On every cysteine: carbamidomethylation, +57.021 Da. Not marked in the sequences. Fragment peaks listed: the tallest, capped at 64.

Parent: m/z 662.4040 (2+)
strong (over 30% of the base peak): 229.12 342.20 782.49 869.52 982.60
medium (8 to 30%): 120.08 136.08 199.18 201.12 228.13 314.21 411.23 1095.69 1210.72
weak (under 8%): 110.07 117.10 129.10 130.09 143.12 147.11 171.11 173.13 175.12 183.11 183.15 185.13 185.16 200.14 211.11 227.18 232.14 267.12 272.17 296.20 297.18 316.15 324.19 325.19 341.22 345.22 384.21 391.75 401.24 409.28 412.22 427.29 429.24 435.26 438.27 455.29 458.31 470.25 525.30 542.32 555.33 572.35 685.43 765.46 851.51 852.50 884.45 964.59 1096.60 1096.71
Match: IDLLSPLNILGR (99%)
Calculated mass: 1322.7922 Da; Precursor error: +1.0 ppm; Explained intensity: 81%; From protein: Exodeoxyribonuclease 7 large subunit (xseA, A0A857DJ55); Position in protein: 347-358; Neutral mass: 1322.793 Da
Ions assigned: 175.12 y1, 232.14 y2, 345.22 y3, 458.31 y4, 572.35 y5, 685.43 y6, 782.49 y7, 391.75 y7 2+, 869.52 y8, 435.26 y8 2+, 982.60 y9, 1095.69 y10, 1210.72 y11, 229.12 b2, 342.20 b3, 455.29 b4, 542.32 b5, 555.33 y5-NH3, 765.46 y7-NH3, 851.51 y8-H2O, 852.50 y8-NH3, 964.59 y9-H2O, 211.11 b2-H2O, 324.19 b3-H2O, 201.12 a2, 314.21 a3, 427.29 a4, 143.12 LG-CO internal, 171.11 LG internal, 199.18 LL-CO internal, 200.14 LN-CO internal, 227.18 LL internal, 228.13 LN internal, 325.19 PLN internal, 341.22 LNI internal, 412.22 SPLN internal, 429.24 DLLS internal, 438.27 PLNI internal

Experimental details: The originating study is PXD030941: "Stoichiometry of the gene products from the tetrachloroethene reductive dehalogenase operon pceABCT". The sample was sourced from Dehalobacter restrictus. The protease used was trypsin. Measured on Orbitrap Exploris 480 (HCD).